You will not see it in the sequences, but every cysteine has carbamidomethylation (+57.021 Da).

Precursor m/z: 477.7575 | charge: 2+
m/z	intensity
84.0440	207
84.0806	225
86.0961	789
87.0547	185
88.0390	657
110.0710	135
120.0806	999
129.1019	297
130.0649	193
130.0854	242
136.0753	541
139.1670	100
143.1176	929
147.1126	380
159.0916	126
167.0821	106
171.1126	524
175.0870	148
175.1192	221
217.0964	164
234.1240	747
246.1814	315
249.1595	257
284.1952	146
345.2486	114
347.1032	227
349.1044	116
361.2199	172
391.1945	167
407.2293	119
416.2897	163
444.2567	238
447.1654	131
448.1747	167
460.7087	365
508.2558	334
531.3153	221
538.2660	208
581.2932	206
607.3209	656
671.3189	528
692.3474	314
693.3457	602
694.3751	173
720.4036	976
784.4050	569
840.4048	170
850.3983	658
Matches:
1. AVLYM[+15.9949]VSR (0.99)
Mods: oxidation on M5
Theoretical neutral mass: 953.5004 Da
Matched intensity: 41%
Bond coverage: 5 of 7
From protein: Rhoptry metalloprotease toxolysin TLN1 (TLN1, S8G9G0)
Species: Toxoplasma gondii
Precursor neutral mass: 953.500 Da
What each peak is:
ion	m/z
y_1	175.1192
y_3	361.2199
y_4	508.2558
y_5	671.3189
y_6	784.4050
b_2	171.1126
b_3	284.1952
y_4-64	444.2567
y_5-64	607.3209
y_6-64	720.4036
a_2	143.1176
imm. L/I	86.0961
imm. Y	136.0753

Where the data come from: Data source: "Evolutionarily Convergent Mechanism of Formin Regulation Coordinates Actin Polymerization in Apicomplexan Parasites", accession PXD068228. The sample analysed here came from Toxoplasma gondii ME49. Protease for the digest: trypsin. Instrument | Orbitrap Eclipse.